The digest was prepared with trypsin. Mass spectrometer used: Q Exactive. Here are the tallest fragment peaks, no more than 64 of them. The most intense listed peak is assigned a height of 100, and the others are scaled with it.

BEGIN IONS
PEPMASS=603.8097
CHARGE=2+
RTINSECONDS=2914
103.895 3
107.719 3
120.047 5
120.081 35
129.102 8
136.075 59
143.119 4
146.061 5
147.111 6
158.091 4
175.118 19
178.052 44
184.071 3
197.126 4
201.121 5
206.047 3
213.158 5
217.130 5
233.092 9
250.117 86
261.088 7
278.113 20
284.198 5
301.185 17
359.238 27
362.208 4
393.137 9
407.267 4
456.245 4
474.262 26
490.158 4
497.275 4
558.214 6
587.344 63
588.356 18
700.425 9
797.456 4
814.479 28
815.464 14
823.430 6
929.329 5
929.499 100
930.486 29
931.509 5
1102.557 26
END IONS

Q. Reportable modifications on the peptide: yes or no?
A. No, nothing to report.

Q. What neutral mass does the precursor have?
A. Subtract 1.00728 from the m/z and multiply the result by 2: 1205.605 Da.

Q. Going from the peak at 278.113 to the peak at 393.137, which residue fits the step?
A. Observed difference: 115.024. Matching residue: aspartate (D). Residue mass: 115.027.

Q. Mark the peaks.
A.
  136.075 Y immonium
  158.091 y1-17
  175.118 y1
  250.117 a2
  261.088 b2-17
  278.113 b2
  359.238 y3
  393.137 b3
  456.245 y8-18^2
  474.262 y4
  490.158 b4-17
  587.344 y5
  700.425 y6
  797.456 y7-17
  814.479 y7
  929.499 y8

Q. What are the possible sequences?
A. NYDNILDALR, probability 99%

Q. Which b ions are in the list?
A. b2 and b3.